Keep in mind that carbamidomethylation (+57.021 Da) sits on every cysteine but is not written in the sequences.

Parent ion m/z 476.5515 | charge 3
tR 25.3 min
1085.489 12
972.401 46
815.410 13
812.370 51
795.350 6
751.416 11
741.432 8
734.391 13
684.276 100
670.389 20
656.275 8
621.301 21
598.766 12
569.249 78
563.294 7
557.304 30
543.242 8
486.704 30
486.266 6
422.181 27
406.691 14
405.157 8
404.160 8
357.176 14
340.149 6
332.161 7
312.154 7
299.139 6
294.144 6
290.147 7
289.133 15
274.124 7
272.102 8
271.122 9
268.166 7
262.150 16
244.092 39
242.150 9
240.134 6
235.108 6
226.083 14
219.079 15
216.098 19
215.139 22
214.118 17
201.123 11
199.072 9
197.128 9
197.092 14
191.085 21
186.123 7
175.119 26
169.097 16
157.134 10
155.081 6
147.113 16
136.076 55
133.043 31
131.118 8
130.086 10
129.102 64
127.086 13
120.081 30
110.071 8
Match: VNELCKDFCSR - confident
Mods: only the fixed ones
Chemical formula: C58H94N18O20S2
Monoisotopic mass: 1426.6333 Da
Mass error: -0.5 ppm
Bonds covered: 9 of 10
Observed mass: 1426.633 Da
Residues whose order the peaks leave open: V1-N2
Identified fragments:
120.081: F immonium
133.043: C(cam) immonium
175.119: y(1)
186.123: a(2)
197.092: b(2)-NH3
214.118: b(2)
216.098: int. NE-CO
226.083: int. NE-H2O
244.092: int. NE
262.150: y(2)
274.124: int. LC
289.133: int. CK
357.176: int. NEL
404.160: int. CKD
405.157: y(3)-NH3
406.691: y(6)(2+)
422.181: y(3)
486.704: y(7)(2+)
543.242: y(8)(2+)
569.249: y(4)
598.766: y(9)-H2O(2+)
656.275: y(10)-NH3(2+)
684.276: y(5)
795.350: y(6)-NH3
812.370: y(6)
972.401: y(7)
1085.489: y(8)

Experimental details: Fragmentation by HCD. The peptides are synthetic standards.